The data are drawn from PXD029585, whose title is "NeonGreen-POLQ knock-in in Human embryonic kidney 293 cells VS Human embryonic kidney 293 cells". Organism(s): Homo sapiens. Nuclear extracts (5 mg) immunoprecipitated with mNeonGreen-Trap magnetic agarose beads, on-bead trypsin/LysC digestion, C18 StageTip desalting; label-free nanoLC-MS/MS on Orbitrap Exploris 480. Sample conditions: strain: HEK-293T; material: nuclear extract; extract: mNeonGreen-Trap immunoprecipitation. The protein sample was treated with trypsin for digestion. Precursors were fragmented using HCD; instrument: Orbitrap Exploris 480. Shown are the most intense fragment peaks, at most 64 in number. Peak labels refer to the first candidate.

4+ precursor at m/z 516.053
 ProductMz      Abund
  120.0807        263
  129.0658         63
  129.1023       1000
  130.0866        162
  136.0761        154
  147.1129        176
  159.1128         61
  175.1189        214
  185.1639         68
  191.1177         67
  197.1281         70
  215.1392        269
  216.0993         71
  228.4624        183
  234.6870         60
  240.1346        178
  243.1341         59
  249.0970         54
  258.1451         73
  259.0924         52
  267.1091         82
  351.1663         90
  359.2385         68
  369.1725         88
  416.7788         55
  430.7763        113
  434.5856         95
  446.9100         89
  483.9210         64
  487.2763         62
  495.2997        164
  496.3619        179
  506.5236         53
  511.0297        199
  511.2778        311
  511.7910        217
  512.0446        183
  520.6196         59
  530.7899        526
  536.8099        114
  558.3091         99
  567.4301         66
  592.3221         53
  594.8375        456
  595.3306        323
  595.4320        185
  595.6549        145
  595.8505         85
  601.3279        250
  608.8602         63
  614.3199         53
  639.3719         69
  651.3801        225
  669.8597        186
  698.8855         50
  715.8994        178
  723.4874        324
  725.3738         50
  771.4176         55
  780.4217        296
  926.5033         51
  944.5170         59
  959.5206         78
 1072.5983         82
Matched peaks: y1+ 147.1129, y8+ 959.5206, y9+ 1072.5983, y9++ 536.8099, y10++ 601.3279, y11++ 669.8597, y11+++ 446.9100, b4+ 496.3619, b5+ 595.4320, b6+ 723.4874, b7++ 430.7763, b8++ 495.2997, b10++ 608.8602, y1-H2O+ 129.1023, y1-NH3+ 130.0866, y2-H2O+ 258.1451, y5-NH3+ 614.3199, y10-H2O++ 592.3221, y12-NH3++ 725.3738, a5+ 567.4301, p-NH3++++ 511.7910, p-NH3++++ M+1 512.0446
Ranking:
* LRLLVQHEINTLRAQEK	0.99
Intensity explained: 40% | Bond coverage: 8 of 16 | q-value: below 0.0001 | Neutral mass: 2060.183 Da | Order taken from the database: L1-L4, T11-E16